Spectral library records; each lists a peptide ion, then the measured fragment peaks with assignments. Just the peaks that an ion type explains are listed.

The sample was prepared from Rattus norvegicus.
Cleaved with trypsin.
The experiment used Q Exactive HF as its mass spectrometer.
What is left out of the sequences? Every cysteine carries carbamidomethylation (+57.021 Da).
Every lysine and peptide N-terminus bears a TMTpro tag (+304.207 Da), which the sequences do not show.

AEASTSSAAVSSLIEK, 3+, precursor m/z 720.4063
305.215   17 (whole tag)
451.320   67 (y1)
562.352   10 (y2-H2O)
576.332   17 (b3)
580.363   75 (y2)
645.354   14 (b4-H2O)
663.364   22 (b4)
693.447   71 (y3)
746.401   41 (b5-H2O)
764.412   21 (b5)
806.531   16 (y4)
833.432   29 (b6-H2O)
851.443   16 (b6)
893.565   14 (y5)
920.464   50 (b7-H2O)
938.475   16 (b7)
980.595   22 (y6)
991.502   100 (b8-H2O)
1009.512   18 (b8)
1080.550   74 (b9)
1179.619   13 (b10)
Confidence: near certain, 99%

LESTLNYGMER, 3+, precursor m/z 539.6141
136.076   45 (imm Y)
175.119   30 (y1)
287.135   9 (y2-NH3)
305.214   18 (whole tag)
390.303   11 (a1)
418.298   57 (b1)
435.202   10 (y3)
492.223   65 (y4)
547.341   56 (b2)
616.362   46 (b3-H2O)
634.373   43 (b3)
655.286   58 (y5)
707.426   17 (a4)
717.409   64 (b4-H2O)
735.420   59 (b4)
752.303   45 (y6-NH3)
769.329   100 (y6)
848.505   10 (b5)
865.386   15 (y7-NH3)
882.416   23 (y7)
962.547   10 (b6)
Confidence: near certain, 99%